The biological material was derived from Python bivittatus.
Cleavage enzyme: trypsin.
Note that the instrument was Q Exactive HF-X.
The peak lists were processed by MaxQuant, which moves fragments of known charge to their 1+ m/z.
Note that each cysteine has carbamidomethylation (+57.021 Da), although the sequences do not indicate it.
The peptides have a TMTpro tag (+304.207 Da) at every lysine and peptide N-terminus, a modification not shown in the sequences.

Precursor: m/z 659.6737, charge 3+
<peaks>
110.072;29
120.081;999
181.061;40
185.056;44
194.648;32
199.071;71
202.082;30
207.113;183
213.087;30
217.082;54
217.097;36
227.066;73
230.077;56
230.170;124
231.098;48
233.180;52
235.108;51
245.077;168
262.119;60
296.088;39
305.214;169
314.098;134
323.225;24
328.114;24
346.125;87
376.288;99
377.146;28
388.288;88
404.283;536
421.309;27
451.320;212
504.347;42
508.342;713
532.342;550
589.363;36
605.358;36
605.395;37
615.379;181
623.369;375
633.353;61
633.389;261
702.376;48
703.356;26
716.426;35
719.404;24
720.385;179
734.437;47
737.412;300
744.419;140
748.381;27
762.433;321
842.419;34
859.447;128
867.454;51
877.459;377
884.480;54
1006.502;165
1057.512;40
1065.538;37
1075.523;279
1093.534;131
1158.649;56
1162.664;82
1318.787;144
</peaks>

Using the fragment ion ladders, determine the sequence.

With m/z 659.6737 and charge 3+, the precursor has a neutral mass of 1975.999 Da.

Start at 19.018 (water plus a proton) and follow the y series from the C-terminus:
y1 451.320: +432.302 = K(+304.21)
y2 508.342: +57.022 = G
y3 623.369: +115.027 = D
y4 737.412: +114.043 = N
y5 884.480: +147.068 = F
What remains between the final y ion and the whole peptide (MH+)? 1092.53 = a gap that this step does not resolve

b series | from N-terminus | start H+ (1.007):
b1 404.283: +403.276 = V with the terminal +304.21
b2 532.342: +128.059 = Q
b3 633.389: +101.047 = T
b4 762.433: +129.044 = E
b5 877.459: +115.026 = D
b6 1006.502: +129.043 = E
b7 1093.534: +87.032 = S

Calculated mass 1975.998 Da; matched peptide VQTEDESFNDGK.

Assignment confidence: high, 99%
Peak labels: imm(F) at 120.081, internal-ES-H2O at 199.071, internal-ND-CO at 202.082, internal-SF-CO at 207.113, internal-TE-H2O at 213.087, internal-ES at 217.082, internal-SF-H2O at 217.097, internal-ED-H2O at 227.066, internal-ND at 230.077, internal-TE at 231.098, internal-SF at 235.108, internal-ED at 245.077, internal-FN at 262.119, intact tag at 305.214, internal-TED-H2O at 328.114, internal-TED at 346.125, a1 at 376.288, internal-FND at 377.146, b1 at 404.283, y1 at 451.320, a2 at 504.347, y2 at 508.342, b2 at 532.342, y3-H2O at 605.358, a3 at 605.395, b3-H2O at 615.379, y3 at 623.369, b3 at 633.389, y4-H2O at 719.404, y4-NH3 at 720.385, a4 at 734.437, y4 at 737.412, b4-H2O at 744.419, b4 at 762.433, b5-H2O at 859.447, y5-NH3 at 867.454, b5 at 877.459, y5 at 884.480, b6 at 1006.502, a7 at 1065.538, b7-H2O at 1075.523, b7 at 1093.534